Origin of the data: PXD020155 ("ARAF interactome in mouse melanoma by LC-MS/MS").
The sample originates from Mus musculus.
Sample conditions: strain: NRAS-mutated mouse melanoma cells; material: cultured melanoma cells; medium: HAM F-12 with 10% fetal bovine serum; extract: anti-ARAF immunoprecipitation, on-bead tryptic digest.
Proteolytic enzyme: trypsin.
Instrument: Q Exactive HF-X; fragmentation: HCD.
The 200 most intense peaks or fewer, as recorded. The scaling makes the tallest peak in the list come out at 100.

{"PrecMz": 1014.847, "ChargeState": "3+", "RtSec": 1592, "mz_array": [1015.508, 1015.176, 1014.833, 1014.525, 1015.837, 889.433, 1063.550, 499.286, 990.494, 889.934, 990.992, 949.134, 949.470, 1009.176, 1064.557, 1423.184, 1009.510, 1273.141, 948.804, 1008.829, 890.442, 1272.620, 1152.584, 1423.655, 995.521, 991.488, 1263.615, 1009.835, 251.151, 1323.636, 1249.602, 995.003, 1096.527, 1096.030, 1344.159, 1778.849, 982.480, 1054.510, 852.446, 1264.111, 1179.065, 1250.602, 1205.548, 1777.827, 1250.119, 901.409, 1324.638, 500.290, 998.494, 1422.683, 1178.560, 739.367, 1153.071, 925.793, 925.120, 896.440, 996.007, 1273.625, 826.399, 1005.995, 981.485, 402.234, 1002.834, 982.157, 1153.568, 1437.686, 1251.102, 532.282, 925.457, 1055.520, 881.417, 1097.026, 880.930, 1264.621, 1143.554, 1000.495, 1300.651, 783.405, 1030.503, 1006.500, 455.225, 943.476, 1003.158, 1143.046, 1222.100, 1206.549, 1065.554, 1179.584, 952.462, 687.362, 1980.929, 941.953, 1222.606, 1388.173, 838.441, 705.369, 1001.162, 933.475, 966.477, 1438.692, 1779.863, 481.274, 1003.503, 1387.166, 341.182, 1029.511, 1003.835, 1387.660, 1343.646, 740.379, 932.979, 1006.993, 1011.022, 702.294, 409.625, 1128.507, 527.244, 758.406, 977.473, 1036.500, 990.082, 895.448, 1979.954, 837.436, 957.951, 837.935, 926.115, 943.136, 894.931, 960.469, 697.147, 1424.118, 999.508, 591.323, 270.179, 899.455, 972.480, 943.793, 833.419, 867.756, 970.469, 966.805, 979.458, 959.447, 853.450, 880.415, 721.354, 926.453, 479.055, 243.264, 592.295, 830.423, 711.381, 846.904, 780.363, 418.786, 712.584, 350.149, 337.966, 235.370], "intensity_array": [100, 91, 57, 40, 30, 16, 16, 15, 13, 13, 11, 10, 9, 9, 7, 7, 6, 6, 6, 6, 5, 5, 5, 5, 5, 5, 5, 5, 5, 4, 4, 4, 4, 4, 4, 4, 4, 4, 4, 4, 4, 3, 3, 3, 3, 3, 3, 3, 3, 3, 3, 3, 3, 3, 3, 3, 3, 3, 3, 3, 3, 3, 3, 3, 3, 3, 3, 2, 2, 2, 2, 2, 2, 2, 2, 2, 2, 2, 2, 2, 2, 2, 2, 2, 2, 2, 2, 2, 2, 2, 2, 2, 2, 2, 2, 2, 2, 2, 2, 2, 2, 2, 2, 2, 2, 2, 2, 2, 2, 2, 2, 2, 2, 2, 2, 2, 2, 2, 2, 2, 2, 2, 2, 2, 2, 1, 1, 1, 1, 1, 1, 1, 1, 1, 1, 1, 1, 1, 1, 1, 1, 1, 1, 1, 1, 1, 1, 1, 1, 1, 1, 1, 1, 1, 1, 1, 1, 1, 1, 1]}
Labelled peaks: [(402.234, "y4"), (499.286, "y5"), (687.362, "y7"), (758.406, "y8"), (895.448, "y9"), (966.477, "y10"), (1063.550, "y11"), (532.282, "y11++"), (1178.560, "y12"), (995.003, "y20++"), (1096.030, "y22++"), (1152.584, "y23++"), (1249.602, "y25++"), (1343.646, "y27++"), (1387.166, "y28++"), (925.120, "y28+++"), (1422.683, "y29++"), (270.179, "b3"), (739.367, "b8"), (852.446, "b9"), (1054.510, "b11"), (721.354, "b15++"), (932.979, "b19++"), (1979.954, "b20"), (990.494, "b20++"), (1143.046, "b23++"), (1222.100, "b25++"), (1272.620, "b26++"), (481.274, "y5-H2O"), (899.455, "y18-NH3++"), (1036.500, "b11-H2O"), (1423.655, "b15-H2O"), (981.485, "b20-H2O++"), (1030.503, "b21-NH3++"), (1263.615, "b26-H2O++"), (1008.829, "p-H2O+++"), (1009.176, "p-NH3+++"), (1014.833, "p+++"), (251.151, "int. HL"), (341.182, "int. KDP"), (500.290, "y5 13C"), (853.450, "b9 13C"), (925.457, "y28+++ 13C"), (925.793, "y28+++ 13C2"), (933.475, "b19++ 13C"), (990.992, "b20++ 13C"), (991.488, "b20++ 13C2"), (1009.510, "p-NH3+++ 13C"), (1009.835, "p-NH3+++ 13C2"), (1015.176, "p+++ 13C"), (1015.508, "p+++ 13C2"), (1015.837, "p+++ 13C3"), (1055.520, "b11 13C"), (1064.557, "y11 13C"), (1065.554, "y11 13C2"), (1096.527, "y22++ 13C"), (1097.026, "y22++ 13C2"), (1143.554, "b23++ 13C"), (1222.606, "b25++ 13C"), (1264.111, "b26-H2O++ 13C"), (1264.621, "b26-H2O++ 13C2"), (1344.159, "y27++ 13C"), (1387.660, "y28++ 13C"), (1388.173, "y28++ 13C2"), (1423.184, "y29++ 13C")]
Top candidate: VVASSTGHLSDSSRGPPTKDPAHASTPPGTK - firm
Formula: C128H208N40O46
Calculated mass: 3041.5166 Da
Share of listed intensity explained: 65%
Backbone bonds with an ion: 17 of 30
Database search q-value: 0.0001